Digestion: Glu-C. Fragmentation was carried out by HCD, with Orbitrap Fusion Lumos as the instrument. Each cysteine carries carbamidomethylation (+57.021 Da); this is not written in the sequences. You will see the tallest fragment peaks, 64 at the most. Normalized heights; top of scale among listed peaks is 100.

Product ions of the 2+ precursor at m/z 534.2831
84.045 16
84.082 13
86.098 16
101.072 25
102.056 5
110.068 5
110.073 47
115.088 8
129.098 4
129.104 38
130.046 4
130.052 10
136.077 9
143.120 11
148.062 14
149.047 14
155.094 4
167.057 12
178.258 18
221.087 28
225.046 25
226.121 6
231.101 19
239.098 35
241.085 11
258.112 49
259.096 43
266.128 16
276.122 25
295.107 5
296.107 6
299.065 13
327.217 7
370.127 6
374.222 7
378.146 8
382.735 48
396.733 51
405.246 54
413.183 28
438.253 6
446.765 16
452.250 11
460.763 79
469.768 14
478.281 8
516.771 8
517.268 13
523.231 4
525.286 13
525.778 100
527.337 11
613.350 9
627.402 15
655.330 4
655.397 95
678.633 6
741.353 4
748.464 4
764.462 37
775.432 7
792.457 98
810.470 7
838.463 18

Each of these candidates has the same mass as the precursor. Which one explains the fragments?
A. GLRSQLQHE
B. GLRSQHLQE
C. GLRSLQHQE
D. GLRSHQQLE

C; GLRSLQHQE.

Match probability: 0.99
Interpreted peaks:
84.045,imm. E-H2O
86.098,imm. L/I
101.072,imm. Q
102.056,imm. E
110.073,imm. H
130.052,y1-H2O
143.120,a2
148.062,y1
258.112,y2-H2O
259.096,y2-NH3
266.128,internal QH
276.122,y2
327.217,b3
396.733,b7(2+)
413.183,y3
452.250,b8-NH3(2+)
460.763,b8(2+)
523.231,y4-H2O
525.286,precursor-H2O(2+)
525.778,precursor-NH3(2+)
527.337,b5
627.402,a6
655.397,b6
764.462,a7
775.432,b7-NH3
792.457,b7